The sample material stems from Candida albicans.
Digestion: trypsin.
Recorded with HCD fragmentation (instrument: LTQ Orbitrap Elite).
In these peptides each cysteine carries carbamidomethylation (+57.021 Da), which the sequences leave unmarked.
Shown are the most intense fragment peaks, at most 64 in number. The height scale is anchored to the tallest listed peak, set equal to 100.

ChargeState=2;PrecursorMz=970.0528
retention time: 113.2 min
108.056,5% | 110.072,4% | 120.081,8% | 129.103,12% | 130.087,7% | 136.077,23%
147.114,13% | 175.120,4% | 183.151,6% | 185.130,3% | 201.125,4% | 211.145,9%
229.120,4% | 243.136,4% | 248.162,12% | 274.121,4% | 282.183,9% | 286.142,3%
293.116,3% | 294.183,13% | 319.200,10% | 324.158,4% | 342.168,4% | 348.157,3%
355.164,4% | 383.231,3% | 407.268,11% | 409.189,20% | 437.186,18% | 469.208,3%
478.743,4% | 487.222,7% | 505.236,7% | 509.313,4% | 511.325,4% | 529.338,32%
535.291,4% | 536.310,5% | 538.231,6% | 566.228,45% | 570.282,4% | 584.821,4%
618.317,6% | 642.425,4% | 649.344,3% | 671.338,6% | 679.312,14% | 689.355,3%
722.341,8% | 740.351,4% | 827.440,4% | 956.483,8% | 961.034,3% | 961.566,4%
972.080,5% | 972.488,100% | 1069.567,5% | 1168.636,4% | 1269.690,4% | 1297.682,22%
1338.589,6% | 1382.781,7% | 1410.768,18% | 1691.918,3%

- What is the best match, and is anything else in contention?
  SRAENIGVEIVEIPLATK
Match confidence: 99%

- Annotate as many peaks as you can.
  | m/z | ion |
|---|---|
| 129.103 | y(1)-H2O+ |
| 130.087 | y(1)-NH3+ |
| 147.114 | y(1)+ |
| 248.162 | y(2)+ |
| 282.183 | internal PLA |
| 286.142 | internal GVE |
| 319.200 | y(3)+ |
| 383.231 | internal PLAT |
| 478.743 | b(9)++ |
| 511.325 | y(5)-H2O+ |
| 529.338 | y(5)+ |
| 535.291 | b(10)++ |
| 584.821 | b(11)++ |
| 642.425 | y(6)+ |
| 649.344 | b(12)++ |
| 827.440 | b(8)+ |
| 956.483 | b(9)+ |
| 961.034 | precursor-H2O++ |
| 1069.567 | b(10)+ |
| 1168.636 | b(11)+ |
| 1269.690 | a(12)+ |
| 1297.682 | b(12)+ |
| 1410.768 | b(13)+ |

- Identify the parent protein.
  Glycine cleavage system P protein (GCV2, A0A1D8PE97), residues 217 to 234.

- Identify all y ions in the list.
  y1, y2, y3, y5 and y6.

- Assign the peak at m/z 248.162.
  That's y(2)+ at m/z 248.162, in other words the last 2 residues (TK), charge 1+.